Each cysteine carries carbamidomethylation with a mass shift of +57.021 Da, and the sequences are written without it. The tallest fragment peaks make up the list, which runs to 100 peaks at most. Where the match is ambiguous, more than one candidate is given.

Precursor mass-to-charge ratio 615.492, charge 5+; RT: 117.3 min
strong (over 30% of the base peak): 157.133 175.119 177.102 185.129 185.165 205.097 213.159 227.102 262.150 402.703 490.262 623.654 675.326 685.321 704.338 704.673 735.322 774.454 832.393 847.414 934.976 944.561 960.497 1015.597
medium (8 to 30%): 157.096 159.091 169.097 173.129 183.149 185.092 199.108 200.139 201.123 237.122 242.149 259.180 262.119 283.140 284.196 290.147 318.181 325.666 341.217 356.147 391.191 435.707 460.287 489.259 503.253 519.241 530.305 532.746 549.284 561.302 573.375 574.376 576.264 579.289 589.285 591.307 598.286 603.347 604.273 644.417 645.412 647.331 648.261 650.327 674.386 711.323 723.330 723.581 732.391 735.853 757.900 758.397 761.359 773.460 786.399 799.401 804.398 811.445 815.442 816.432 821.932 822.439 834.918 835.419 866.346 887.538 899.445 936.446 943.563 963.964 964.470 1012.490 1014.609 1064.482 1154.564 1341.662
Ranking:
1. ALDRDNFMSPEEAKEWGHIDEIVESR (confidence 99%)
Formula: C132H201N37O46S
Monoisotopic mass: 3072.4247 Da
Intensity explained: 36%
Bond coverage: 19 of 25
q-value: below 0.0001
From protein: ATP-dependent Clp protease proteolytic subunit (clpP, Q5LUQ0)
Organism: Ruegeria pomeroyi
Annotation:
a2 157.133
imm W 159.091
y1 175.119
b2 185.129
y4-NH3++ 237.122
y2 262.150
int PEE 356.147
y3 391.191
y4 490.262
y9++ 549.284
y5 603.347
y17+++ 675.326
b6 685.321
y18+++ 704.338
y18+++ M+1 704.673
y6 732.391
y13++ 799.401
a7 804.398
b7 832.393
y14++ 834.918
y14++ M+1 835.419
y7 847.414
y15++ 899.445
y8 960.497
y16++ 963.964
y16++ M+1 964.470
y17++ 1012.490
y10 1154.564

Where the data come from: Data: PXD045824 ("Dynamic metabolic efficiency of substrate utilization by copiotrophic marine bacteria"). Species in the dataset: Alteromonas macleodii and Ruegeria pomeroyi DSS-3. Recorded for this sample: strain: DSS-3; material: cells; medium: glucose + acetate. The protease here was trypsin. MS instrument: Orbitrap Fusion.